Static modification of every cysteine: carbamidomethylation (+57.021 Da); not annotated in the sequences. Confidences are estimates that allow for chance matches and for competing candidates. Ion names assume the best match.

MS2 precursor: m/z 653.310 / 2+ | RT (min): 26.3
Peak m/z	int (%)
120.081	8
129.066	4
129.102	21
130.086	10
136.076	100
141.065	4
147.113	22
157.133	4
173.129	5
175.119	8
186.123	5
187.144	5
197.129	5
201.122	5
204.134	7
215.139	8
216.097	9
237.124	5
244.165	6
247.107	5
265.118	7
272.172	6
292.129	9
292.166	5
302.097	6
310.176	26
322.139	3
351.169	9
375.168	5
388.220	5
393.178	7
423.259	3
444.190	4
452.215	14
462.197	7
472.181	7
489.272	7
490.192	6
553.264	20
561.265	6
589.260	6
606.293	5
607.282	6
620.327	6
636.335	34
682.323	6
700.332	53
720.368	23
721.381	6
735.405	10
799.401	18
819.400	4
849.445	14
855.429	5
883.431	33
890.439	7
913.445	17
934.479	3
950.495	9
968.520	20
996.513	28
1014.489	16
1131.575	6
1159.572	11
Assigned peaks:
* 147.11 = y1+
* 204.13 = y2+
* 351.17 = y3+
* 452.22 = y4+
* 553.26 = y5+
* 700.33 = y6+
* 799.40 = y7+
* 913.45 = y8+
* 1014.49 = y9+
* 129.07 = b2+
* 292.13 = b3+
* 393.18 = b4+
* 606.29 = b6+
* 129.10 = y1-H2O+
* 130.09 = y1-NH3+
* 186.12 = y2-H2O+
* 388.22 = y4-CH4SO+
* 636.34 = y6-CH4SO+
* 682.32 = y6-H2O+
* 735.41 = y7-CH4SO+
* 849.45 = y8-CH4SO+
* 950.50 = y9-CH4SO+
* 375.17 = b4-H2O+
* 490.19 = b5-NH3+
* 589.26 = b6-NH3+
* 216.10 = int TN
* 237.12 = int YT-CO
* 247.11 = int YT-H2O
* 265.12 = int YT
* 322.14 = int GYT
* 120.08 = imm(F)
* 136.08 = imm(Y)
Best hit: AGYTNVFTTM(ox)GK
P(correct): 0.99
PTMs: oxidation on M10 | Molecular formula: C57H88N14O19S | Calculated mass: 1304.6071 Da | Explained intensity: 62% | Order not fixed by the main ion series: A1-G2

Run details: The proteins were cleaved with trypsin. Fragmentation method: HCD.